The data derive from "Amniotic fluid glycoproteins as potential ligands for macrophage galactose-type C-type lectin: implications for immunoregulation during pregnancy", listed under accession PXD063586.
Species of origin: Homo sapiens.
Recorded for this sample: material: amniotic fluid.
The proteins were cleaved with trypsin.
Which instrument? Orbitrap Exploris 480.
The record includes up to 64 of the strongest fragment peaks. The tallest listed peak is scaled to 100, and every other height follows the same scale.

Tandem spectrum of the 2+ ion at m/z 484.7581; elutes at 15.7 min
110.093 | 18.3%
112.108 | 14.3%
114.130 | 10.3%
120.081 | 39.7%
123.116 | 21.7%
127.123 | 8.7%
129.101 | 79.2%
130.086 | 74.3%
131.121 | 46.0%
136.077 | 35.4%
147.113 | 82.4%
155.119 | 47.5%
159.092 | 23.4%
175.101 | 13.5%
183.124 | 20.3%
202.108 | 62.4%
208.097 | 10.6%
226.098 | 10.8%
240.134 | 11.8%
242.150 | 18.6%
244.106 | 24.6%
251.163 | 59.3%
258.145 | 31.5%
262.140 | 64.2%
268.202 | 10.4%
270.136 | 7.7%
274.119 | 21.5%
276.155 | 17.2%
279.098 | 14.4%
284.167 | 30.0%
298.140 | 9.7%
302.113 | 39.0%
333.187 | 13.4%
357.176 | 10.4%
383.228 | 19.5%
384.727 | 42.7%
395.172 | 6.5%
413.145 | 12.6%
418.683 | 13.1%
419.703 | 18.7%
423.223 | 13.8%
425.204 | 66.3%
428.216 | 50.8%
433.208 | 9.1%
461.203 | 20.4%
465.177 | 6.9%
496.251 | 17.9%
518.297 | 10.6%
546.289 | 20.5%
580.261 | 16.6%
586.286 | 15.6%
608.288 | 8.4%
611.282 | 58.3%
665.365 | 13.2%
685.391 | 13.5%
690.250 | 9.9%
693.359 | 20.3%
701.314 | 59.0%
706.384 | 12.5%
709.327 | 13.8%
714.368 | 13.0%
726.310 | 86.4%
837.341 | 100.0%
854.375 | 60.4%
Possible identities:
1. (+26)-IKDYFEK: fairly confident
Modifications: an acetaldehyde adduct on the N-terminus; Calculated mass: 967.5015 Da; Explained intensity: 30%; Bonds covered: 5 of 6; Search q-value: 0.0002; Measured neutral mass: 967.502 Da; Order not fixed by the main ion series: I1-K2
Peak annotations: imm F (120.081), y1-H2O (129.101), y1-NH3 (130.086), imm Y (136.077), y1 (147.113), y2-H2O (258.145), b2 (268.202), y2 (276.155), b3 (383.228), y3 (423.223), a4 (518.297), b4 (546.289), y4 (586.286), a5 (665.365), b5 (693.359), y5 (701.314)